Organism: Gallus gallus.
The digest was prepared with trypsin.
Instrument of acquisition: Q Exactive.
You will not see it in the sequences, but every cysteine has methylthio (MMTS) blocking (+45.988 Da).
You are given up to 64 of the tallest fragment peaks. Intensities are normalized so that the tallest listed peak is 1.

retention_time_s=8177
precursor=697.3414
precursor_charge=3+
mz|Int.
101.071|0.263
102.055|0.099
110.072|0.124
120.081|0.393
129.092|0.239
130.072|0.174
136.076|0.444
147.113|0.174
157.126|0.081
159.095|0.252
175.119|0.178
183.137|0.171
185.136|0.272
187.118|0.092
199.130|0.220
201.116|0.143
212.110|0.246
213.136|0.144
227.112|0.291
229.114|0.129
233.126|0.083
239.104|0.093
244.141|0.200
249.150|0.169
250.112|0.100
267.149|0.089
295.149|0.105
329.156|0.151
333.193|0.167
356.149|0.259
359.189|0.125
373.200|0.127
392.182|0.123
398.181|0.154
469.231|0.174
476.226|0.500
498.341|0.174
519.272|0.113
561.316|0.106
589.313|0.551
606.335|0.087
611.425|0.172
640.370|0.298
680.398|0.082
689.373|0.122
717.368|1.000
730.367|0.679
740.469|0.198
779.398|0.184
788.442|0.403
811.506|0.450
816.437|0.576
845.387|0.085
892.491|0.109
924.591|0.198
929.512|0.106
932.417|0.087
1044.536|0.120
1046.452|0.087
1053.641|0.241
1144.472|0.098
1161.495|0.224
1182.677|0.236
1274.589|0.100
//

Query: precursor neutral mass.
2089.002 Da. Working: subtract the proton mass 1.00728 from the m/z, then multiply by 3.

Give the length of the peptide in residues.
17 residues long.

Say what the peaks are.
b6 (717.368), y5 (730.367), b7 (816.437), b5 (589.313), b4 (476.226), a7 (788.442), F immonium (120.081), Q immonium (101.071), y9 (1161.495), y1 (147.113), y2 (333.193), PNW internal (398.181), b3 (329.156), b6++ (359.189), a6 (689.373), b9 (1044.536), y3 (519.272), a5 (561.316), b8 (929.512), y10 (1274.589), y9-NH3 (1144.472), y7 (932.417), y8 (1046.452), y6 (845.387)

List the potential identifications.
RGDFIQVLDNSDPNWWK
Match probability: 99%

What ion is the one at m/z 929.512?
The peak at m/z 929.512 comes from b8, that is, the first 8 residues (RGDFIQVL), charge 1+.

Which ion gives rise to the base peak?
Peak at m/z 717.368, assigned b6: the first 6 residues (RGDFIQ), charge 1+.

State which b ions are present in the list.
b3, b4, b5, b6, b7, b8 and b9.

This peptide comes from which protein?
Growth factor receptor-bound protein 2 (GRB2, Q07883), residues 179 to 195.